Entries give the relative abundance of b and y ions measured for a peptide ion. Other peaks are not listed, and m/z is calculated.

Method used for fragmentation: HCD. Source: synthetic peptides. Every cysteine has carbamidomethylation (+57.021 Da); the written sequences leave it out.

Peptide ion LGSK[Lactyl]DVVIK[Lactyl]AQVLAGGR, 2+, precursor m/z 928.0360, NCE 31
> 171.113 14 "b2"
> 175.119 24 "y1"
> 232.140 8 "y2"
> 258.145 12 "b3"
> 289.162 15 "y3"
> 360.199 16 "y4"
> 458.261 15 "b4"
> 473.283 22 "y5"
> 486.285 35 "y9^2"
> 542.816 3 "b9^2"
> 542.827 3 "y10^2"
> 572.352 11 "y6"
> 672.356 35 "b6"
> 700.410 17 "y7"
> 771.447 50 "y8"
> 871.494 5 "y16^2"
> 884.509 4 "b8"
> 971.563 92 "y9"
> 1084.647 100 "y10"
> 1183.716 81 "y11"
> 1282.784 26 "y12"
> 1382.789 2 "b12"
> 1397.811 26 "y13"
> 1566.910 2 "b14"

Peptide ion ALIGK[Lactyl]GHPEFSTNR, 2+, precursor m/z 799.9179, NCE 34
> 175.119 16 "y1"
> 185.128 15 "b2"
> 298.213 3 "b3"
> 355.234 22 "b4"
> 390.210 3 "y3"
> 425.706 1 "y7^2"
> 477.242 7 "y4"
> 494.236 4 "y8^2"
> 522.747 4 "y9^2"
> 555.350 2 "b5"
> 612.372 3 "b6"
> 622.805 6 "y10^2"
> 624.310 10 "y5"
> 651.315 21 "y11^2"
> 707.857 20 "y12^2"
> 749.430 14 "b7"
> 753.353 5 "y6"
> 764.399 3 "y13^2"
> 850.405 100 "y7"
> 975.526 3 "b9"
> 987.464 15 "y8"
> 1044.486 40 "y9"
> 1122.594 2 "b10"
> 1244.602 9 "y10"
> 1301.623 30 "y11"
> 1414.707 8 "y12"

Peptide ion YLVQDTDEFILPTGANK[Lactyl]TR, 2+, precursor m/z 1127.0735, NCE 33
> 175.119 8 "y1"
> 276.167 3 "y2"
> 277.155 22 "b2"
> 376.223 4 "b3"
> 476.283 3 "y3"
> 504.282 1 "b4"
> 590.326 4 "y4"
> 619.309 2 "b5"
> 661.363 2 "y5"
> 718.384 5 "y6"
> 720.356 1 "b6"
> 819.432 3 "y7"
> 916.485 100 "y8"
> 964.426 1 "b8"
> 1029.569 48 "y9"
> 1111.494 3 "b9"
> 1142.653 20 "y10"
> 1224.578 1 "b10"
> 1289.721 15 "y11"
> 1418.764 7 "y12"
> 1533.791 6 "y13"
> 1535.763 2 "b13"
> 1634.838 5 "y14"
> 1749.865 7 "y15"
> 1877.924 2 "y16"

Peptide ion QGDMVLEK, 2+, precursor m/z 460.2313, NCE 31
> 147.113 100 "y1"
> 186.087 5 "b2"
> 276.155 55 "y2"
> 301.114 3 "b3"
> 310.178 2 "y5^2"
> 367.691 1 "y6^2"
> 389.239 57 "y3"
> 488.308 18 "y4"
> 531.223 1 "b5"
> 619.348 9 "y5"
> 644.307 2 "b6"
> 734.375 8 "y6"
> 773.350 2 "b7"
> 791.397 6 "y7"

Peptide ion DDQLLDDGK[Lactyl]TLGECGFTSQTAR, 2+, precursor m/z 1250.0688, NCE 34
> 175.119 30 "y1"
> 231.061 32 "b2"
> 246.156 9 "y2"
> 347.204 22 "y3"
> 359.120 100 "b3"
> 472.204 53 "b4"
> 475.262 11 "y4"
> 562.294 31 "y5"
> 585.288 12 "b5"
> 663.342 24 "y6"
> 810.410 7 "y7"
> 867.432 22 "y8"
> 1213.527 16 "y11"
> 1684.796 7 "y15"